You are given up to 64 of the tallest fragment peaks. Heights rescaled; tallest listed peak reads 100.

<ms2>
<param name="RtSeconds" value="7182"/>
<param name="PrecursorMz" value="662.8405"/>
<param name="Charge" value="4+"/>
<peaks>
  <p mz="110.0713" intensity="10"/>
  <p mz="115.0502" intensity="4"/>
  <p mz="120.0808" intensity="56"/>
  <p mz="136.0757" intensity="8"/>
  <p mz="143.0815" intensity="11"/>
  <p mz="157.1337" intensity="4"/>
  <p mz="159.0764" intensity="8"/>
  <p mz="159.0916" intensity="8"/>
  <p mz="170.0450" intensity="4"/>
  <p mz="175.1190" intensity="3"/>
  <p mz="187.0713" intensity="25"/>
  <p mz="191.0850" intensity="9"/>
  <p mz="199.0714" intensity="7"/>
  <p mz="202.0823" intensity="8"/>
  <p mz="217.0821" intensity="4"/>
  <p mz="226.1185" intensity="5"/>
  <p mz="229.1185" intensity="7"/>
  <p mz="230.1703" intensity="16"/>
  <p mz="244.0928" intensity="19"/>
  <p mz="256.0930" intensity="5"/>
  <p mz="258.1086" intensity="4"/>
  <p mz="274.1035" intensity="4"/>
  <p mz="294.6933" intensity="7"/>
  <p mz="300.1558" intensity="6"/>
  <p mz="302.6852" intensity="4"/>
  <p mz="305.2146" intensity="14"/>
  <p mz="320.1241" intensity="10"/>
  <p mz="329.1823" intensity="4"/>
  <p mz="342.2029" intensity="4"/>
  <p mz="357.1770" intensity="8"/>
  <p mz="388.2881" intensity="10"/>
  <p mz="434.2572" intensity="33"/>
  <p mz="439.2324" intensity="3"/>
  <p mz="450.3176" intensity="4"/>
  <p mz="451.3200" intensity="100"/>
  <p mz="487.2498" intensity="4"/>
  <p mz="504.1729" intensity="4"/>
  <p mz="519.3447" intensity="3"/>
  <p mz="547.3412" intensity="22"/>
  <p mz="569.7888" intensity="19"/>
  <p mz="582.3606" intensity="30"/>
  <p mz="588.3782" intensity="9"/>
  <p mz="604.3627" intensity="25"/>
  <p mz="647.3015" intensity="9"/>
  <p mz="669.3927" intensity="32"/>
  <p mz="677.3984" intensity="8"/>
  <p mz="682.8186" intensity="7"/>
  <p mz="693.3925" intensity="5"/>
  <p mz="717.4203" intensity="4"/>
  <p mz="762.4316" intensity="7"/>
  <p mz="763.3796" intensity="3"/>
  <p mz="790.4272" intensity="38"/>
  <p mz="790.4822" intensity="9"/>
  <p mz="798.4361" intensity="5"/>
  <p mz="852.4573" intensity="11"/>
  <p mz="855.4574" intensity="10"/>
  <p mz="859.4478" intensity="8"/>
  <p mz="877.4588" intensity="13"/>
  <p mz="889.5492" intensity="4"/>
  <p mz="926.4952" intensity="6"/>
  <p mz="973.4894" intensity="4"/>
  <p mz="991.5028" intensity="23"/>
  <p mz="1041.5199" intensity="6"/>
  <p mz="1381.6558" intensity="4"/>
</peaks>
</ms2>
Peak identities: 115.0502 -> internal-GG, 120.0808 -> imm(F), 159.0764 -> internal-GE-CO, 187.0713 -> internal-GE, 199.0714 -> internal-ES-H2O, 202.0823 -> internal-SN, 217.0821 -> internal-ES, 229.1185 -> internal-LD, 244.0928 -> internal-GGE, 256.0930 -> internal-GES-H2O, 258.1086 -> internal-AGE, 274.1035 -> internal-GES, 300.1558 -> internal-DAL, 305.2146 -> intact tag, 320.1241 -> internal-FGD, 342.2029 -> internal-LLD, 357.1770 -> internal-LGGE, 434.2572 -> b1, 451.3200 -> y1, 519.3447 -> a2, 547.3412 -> b2, 582.3606 -> y2, 604.3627 -> b3, 669.3927 -> y3, 762.4316 -> a5, 790.4272 -> b5, 798.4361 -> y4, 855.4574 -> y5, 859.4478 -> b6-H2O, 877.4588 -> b6, 926.4952 -> y6, 973.4894 -> b7-H2O, 991.5028 -> b7, 1041.5199 -> y7, 1381.6558 -> b11
ID: [TMTpro]-ELGGESNFGDALLDAGESMK[TMTpro] 99%
Mods: a TMTpro tag on the N-terminus and a TMTpro tag on K20; Calculated monoisotopic mass: 2647.3296 Da; Share of listed intensity explained: 73%; Residues the ladder does not order: G4-E5, F8-A11

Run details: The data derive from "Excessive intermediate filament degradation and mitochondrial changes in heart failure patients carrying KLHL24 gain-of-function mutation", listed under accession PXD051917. The sample was sourced from Homo sapiens. enzyme=trypsin. Instrument: Orbitrap Exploris 480 (fragmentation by HCD).